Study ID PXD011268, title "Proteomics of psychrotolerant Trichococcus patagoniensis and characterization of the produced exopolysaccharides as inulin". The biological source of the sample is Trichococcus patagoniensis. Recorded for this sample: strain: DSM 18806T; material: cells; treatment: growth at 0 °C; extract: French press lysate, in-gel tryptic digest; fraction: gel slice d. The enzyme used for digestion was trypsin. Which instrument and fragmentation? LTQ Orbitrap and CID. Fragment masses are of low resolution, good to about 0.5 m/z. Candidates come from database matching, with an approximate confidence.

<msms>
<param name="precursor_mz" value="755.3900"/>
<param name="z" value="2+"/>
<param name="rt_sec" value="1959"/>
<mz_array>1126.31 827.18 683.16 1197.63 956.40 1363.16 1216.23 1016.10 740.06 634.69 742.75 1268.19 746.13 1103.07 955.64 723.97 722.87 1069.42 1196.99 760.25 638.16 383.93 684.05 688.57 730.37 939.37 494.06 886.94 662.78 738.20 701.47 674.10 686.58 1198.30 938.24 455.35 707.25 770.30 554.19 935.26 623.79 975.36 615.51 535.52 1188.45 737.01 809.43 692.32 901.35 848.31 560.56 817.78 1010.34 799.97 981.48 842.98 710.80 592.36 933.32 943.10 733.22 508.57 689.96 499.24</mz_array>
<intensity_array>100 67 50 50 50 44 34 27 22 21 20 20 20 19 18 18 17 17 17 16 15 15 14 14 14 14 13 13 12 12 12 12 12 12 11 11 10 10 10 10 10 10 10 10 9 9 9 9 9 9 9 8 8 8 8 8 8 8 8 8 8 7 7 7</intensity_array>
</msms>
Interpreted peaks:
494.06,y4
770.30,y6 +M(ox)E
827.18,y7 +G
956.40,y8 +E
1069.42,y9 +L
1126.31,y10 +G
1197.63,y11 +A
1268.19,y12 +A
634.69,y12++
383.93,b5
554.19,b7 +GL
683.16,b8 +E
740.06,b9 +G
1016.10,b11 +M(ox)E
1103.07,b12 +S
1216.23,b13 +I
938.24,y8-H2O
710.80,y14-H2O++
1198.30,b13-H2O
746.13,precursor-H2O++
684.05,b8 M+1
Rank 1: AAVAAGLEGM(ox)ESIFK
How sure: high
Also possible: none close
Modifications: oxidation on M10 | Formula: C66H108N16O22S | Monoisotopic mass: 1508.7545 Da | Matched intensity: 54% | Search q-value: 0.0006 | Residues whose order the peaks leave open: A1-V3, M10-E11, F14-K15